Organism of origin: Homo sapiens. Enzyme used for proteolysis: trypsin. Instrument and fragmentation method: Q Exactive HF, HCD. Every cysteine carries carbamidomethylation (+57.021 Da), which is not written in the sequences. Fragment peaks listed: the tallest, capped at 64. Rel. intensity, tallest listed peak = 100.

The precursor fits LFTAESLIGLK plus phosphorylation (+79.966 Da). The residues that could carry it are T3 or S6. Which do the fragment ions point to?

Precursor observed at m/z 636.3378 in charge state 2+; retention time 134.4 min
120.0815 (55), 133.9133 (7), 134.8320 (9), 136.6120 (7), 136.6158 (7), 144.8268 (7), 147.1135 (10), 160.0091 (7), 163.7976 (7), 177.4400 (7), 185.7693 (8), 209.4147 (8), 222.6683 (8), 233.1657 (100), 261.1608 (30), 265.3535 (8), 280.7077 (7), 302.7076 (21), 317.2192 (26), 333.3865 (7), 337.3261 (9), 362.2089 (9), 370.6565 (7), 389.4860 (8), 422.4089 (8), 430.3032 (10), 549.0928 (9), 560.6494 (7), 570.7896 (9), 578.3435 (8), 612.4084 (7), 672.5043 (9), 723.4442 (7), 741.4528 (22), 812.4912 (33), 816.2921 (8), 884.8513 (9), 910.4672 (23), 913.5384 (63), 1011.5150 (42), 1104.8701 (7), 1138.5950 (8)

So it is S6: LFTAES(ph)LIGLK. The site that agrees with b3 at 362.2089 and y8 at 910.4672 is S6 and not T3.

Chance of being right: 0.99
Labelled peaks:
m/z 147.1135: y1
m/z 317.2192: y3
m/z 430.3032: y4
m/z 910.4672: y8
m/z 1011.5150: y9
m/z 261.1608: b2
m/z 362.2089: b3
m/z 612.4084: y6-H3PO4
m/z 741.4528: y7-H3PO4
m/z 812.4912: y8-H3PO4
m/z 913.5384: y9-H3PO4
m/z 570.7896: y10-H2O++
m/z 233.1657: a2
m/z 120.0815: immonium F